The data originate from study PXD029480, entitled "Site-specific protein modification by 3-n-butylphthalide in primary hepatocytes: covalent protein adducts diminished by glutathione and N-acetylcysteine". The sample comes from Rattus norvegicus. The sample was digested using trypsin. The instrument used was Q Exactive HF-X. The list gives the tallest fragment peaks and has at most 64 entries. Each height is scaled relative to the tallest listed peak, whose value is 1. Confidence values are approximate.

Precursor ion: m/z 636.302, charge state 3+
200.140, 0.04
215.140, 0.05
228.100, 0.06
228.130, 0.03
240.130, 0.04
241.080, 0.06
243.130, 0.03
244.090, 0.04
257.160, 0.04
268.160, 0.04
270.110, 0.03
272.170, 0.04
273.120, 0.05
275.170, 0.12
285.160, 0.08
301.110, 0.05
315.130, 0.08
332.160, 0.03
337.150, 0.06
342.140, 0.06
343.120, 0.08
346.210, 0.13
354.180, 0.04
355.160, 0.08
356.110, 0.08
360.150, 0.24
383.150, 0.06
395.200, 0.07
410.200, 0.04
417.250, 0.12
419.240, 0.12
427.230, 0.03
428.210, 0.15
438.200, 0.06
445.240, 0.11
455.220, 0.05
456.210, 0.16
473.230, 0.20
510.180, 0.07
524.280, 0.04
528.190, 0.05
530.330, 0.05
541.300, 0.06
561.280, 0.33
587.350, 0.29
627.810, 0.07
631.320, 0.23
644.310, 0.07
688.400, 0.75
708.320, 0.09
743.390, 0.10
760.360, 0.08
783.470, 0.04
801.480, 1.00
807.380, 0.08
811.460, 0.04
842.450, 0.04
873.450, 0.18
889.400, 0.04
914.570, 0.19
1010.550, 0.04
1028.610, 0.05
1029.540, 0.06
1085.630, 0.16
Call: EEDATLSSPAVVM(+15.99)PTMGR
Certainty: 60%
Other contenders: none found
Fragment ions:
m/z 561.280: y5
m/z 708.320: y6
m/z 807.380: y7
m/z 743.390: y7-CH4SO
m/z 842.450: y8-CH4SO
m/z 1010.550: y10-CH4SO
m/z 241.080: b2-H2O
m/z 356.110: b3-H2O
m/z 528.190: b5-H2O